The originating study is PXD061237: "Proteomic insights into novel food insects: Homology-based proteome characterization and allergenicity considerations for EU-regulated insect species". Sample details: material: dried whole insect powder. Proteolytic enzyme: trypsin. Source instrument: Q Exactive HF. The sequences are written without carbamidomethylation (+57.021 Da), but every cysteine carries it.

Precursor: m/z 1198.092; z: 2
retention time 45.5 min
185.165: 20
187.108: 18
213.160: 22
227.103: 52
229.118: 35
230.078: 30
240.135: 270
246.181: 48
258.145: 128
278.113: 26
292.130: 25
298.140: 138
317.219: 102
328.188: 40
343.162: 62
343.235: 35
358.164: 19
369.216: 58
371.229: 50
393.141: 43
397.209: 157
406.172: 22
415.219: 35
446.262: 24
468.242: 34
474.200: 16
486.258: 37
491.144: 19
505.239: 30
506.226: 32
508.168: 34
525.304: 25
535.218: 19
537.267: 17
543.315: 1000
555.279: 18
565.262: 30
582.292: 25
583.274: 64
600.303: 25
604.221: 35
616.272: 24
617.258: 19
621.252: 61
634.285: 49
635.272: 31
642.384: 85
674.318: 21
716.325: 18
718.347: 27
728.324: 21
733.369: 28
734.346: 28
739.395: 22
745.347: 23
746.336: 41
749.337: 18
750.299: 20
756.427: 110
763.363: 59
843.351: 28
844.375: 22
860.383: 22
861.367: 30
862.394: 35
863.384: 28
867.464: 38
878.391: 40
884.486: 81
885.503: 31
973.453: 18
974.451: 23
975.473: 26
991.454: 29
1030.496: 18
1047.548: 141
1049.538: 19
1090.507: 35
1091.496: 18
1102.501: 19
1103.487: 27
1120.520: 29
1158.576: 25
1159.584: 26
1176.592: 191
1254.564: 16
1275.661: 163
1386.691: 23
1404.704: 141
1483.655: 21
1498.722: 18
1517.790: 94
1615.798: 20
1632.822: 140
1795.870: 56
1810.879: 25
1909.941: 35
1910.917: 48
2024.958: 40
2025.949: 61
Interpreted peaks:
| m/z | ion |
|---|---|
| 246.181 | y2 +VK |
| 317.219 | y3 +A |
| 446.262 | y4 +E |
| 543.315 | y5 +P |
| 642.384 | y6 +V |
| 756.427 | y7 +N |
| 884.486 | y8 +Q |
| 1047.548 | y9 +Y |
| 1176.592 | y10 +E |
| 1275.661 | y11 +V |
| 1404.704 | y12 +E |
| 1517.790 | y13 +L |
| 1632.822 | y14 +D |
| 1795.870 | y15 +Y |
| 2024.958 | y17 +N[+0.9840]N |
| 258.145 | b3 +ASV |
| 371.229 | b4 +L |
| 486.258 | b5 +N[+0.9840] |
| 600.303 | b6 +N |
| 763.363 | b7 +Y |
| 878.391 | b8 +D |
| 1120.520 | b10 +LE |
| 525.304 | y5-H2O |
| 739.395 | y7-NH3 |
| 867.464 | y8-NH3 |
| 1158.576 | y10-H2O |
| 1386.691 | y12-H2O |
| 1615.798 | y14-NH3 |
| 240.135 | b3-H2O |
| 468.242 | b5-H2O |
| 582.292 | b6-H2O |
| 583.274 | b6-NH3 |
| 745.347 | b7-H2O |
| 746.336 | b7-NH3 |
| 860.383 | b8-H2O |
| 861.367 | b8-NH3 |
| 974.451 | b9-NH3 |
| 1102.501 | b10-H2O |
| 1103.487 | b10-NH3 |
| 343.235 | a4 |
| 185.165 | internal VL-CO |
| 187.108 | internal SV |
| 213.160 | internal VL |
| 227.103 | internal PE |
| 229.118 | internal LN[+0.9840] |
| 230.078 | internal N[+0.9840]N |
| 278.113 | internal NY |
| 292.130 | internal YQ |
| 298.140 | internal PEA |
| 328.188 | internal VLN[+0.9840] |
| 343.162 | internal LN[+0.9840]N |
| 358.164 | internal DLE |
| 393.141 | internal N[+0.9840]NY |
| 397.209 | internal VPEA |
| 406.172 | internal YQN |
| 415.219 | internal SVLN[+0.9840] |
| 505.239 | internal YQNV |
| 506.226 | internal LN[+0.9840]NY |
| 508.168 | internal N[+0.9840]NYD |
| 535.218 | internal EYQN |
| 1159.584 | y10-H2O M+1 |
| 2025.949 | y17 M+1 |
Shortlist:
#1 ASVLN[+0.9840]NYDLEVEYQNVPEAVK [probable]
#2 ASVLNN[+0.9840]YDLEVEYQNVPEAVK [outside chance]
The fragments leave the site open.
Mods: deamidation on N5
Intensity explained: 81%
Bonds covered: 17 of 20
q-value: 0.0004
Order not fixed by the main ion series: A1-V3, V20-K21